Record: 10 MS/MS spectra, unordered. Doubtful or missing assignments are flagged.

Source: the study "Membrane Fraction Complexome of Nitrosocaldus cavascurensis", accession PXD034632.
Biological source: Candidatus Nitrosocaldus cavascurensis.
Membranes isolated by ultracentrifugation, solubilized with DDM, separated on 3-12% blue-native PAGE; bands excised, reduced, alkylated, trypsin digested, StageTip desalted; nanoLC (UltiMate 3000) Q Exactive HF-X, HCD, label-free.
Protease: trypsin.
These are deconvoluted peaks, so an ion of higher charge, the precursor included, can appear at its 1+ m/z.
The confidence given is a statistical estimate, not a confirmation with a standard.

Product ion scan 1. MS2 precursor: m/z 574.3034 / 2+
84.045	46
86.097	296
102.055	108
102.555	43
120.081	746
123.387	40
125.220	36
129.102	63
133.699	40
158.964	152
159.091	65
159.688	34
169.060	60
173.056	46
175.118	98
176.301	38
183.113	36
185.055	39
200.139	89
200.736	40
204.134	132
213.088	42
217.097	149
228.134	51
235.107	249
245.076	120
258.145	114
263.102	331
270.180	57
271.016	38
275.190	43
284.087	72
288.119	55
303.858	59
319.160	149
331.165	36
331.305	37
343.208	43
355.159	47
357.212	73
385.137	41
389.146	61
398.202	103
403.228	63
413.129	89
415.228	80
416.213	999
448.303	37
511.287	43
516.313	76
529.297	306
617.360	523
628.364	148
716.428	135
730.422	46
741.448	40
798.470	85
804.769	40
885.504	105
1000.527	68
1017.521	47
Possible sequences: no confident match
Measured neutral mass: 1146.592 Da

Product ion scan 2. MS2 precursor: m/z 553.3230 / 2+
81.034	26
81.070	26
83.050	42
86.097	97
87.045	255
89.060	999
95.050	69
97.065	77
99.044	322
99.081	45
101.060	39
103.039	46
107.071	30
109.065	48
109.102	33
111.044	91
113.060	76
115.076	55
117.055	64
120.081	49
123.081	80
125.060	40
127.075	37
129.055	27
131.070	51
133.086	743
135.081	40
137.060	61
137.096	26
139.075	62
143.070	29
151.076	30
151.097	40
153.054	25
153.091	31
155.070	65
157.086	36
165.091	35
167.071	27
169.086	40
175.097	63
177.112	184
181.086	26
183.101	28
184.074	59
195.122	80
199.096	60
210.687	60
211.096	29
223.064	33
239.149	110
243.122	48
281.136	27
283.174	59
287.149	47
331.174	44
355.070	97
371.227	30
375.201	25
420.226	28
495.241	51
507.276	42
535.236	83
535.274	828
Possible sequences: unidentified
Measured neutral mass: 1104.631 Da

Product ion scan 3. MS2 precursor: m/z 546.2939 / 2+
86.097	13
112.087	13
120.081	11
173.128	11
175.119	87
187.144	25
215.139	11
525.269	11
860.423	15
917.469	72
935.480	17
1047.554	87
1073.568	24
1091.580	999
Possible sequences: no peptide assigned
Measured neutral mass: 1090.573 Da

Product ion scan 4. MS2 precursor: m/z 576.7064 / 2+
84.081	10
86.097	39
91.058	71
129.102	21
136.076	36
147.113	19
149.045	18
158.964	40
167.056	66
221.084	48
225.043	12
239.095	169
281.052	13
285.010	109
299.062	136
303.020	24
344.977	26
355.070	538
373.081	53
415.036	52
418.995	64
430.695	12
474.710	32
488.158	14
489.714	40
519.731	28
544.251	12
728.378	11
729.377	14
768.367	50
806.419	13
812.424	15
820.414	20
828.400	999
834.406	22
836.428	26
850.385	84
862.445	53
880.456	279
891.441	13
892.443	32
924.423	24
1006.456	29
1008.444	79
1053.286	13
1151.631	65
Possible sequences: not identified
Measured neutral mass: 1151.398 Da

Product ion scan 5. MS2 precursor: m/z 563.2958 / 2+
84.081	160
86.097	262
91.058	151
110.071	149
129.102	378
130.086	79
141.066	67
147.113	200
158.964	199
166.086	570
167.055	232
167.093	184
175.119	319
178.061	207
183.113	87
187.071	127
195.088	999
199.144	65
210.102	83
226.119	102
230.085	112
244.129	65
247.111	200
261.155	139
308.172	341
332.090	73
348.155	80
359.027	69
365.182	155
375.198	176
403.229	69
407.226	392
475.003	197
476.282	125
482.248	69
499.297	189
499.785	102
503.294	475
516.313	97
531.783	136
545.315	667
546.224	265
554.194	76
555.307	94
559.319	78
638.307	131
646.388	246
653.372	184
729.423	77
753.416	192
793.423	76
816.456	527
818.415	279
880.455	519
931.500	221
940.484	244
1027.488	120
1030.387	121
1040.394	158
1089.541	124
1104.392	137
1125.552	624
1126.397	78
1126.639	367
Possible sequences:
* GHLMQALNNK - 0.99
PTMs: none | Backbone bonds with an ion: 7 of 9 | Measured neutral mass: 1124.577 Da
Ions assigned: 84.081 imm. K-NH3, 86.097 imm. L/I, 110.071 imm. H, 129.102 y1-H2O, 130.086 y1-NH3, 147.113 y1, 167.093 a2, 195.088 b2, 244.129 y2-NH3, 261.155 y2, 308.172 b3, 375.198 y3, 559.319 y5, 638.307 b6, 818.415 y7, 931.500 y8

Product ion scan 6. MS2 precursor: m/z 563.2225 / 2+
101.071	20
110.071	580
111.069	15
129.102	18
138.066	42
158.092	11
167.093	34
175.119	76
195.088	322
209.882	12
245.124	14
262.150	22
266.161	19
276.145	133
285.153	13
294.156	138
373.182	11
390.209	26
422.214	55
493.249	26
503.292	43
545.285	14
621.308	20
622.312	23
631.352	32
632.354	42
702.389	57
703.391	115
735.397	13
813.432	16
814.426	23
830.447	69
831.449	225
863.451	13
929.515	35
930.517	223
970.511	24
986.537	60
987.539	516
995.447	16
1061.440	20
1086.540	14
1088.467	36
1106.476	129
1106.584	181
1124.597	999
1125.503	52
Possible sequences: unidentified
Measured neutral mass: 1124.430 Da

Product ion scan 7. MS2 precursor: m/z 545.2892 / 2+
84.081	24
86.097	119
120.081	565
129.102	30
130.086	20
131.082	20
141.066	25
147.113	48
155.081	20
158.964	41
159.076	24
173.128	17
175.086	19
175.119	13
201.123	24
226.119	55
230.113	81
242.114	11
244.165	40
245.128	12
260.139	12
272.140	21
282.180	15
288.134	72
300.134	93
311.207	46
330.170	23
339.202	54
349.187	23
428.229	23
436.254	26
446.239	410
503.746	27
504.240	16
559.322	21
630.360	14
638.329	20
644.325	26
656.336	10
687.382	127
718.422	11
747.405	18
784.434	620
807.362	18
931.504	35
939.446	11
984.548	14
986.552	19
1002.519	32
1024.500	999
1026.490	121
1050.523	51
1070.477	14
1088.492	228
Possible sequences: no reliable match
Measured neutral mass: 1088.564 Da

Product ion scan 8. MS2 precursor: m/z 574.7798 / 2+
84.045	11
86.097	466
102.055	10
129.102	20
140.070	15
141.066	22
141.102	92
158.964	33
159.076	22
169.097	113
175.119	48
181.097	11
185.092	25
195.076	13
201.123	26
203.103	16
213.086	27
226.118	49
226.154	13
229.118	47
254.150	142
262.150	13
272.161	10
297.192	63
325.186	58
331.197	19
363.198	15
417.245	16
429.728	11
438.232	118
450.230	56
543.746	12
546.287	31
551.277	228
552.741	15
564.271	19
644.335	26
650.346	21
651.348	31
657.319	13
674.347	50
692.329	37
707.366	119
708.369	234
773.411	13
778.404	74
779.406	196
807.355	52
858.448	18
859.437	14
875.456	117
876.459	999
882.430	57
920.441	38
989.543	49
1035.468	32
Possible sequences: no confident match
Measured neutral mass: 1147.545 Da

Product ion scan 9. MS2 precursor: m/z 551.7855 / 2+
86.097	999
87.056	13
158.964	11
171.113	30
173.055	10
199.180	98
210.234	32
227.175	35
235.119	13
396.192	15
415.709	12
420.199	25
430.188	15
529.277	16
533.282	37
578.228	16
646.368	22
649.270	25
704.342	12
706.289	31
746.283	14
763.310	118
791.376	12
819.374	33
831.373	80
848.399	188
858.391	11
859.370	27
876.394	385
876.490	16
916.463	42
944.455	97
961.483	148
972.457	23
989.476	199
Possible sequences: not identified
Measured neutral mass: 1101.556 Da

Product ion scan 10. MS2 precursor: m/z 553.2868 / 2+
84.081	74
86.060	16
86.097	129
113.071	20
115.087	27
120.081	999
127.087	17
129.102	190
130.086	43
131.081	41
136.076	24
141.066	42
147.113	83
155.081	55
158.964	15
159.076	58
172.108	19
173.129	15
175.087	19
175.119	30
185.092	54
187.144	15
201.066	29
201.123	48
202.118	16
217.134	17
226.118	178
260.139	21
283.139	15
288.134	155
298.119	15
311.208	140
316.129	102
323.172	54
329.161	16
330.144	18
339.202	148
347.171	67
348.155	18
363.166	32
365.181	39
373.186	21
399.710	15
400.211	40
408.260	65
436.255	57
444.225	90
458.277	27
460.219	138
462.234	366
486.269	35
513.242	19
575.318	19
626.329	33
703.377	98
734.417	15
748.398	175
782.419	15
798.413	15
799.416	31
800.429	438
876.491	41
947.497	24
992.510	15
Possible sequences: none found
Measured neutral mass: 1104.559 Da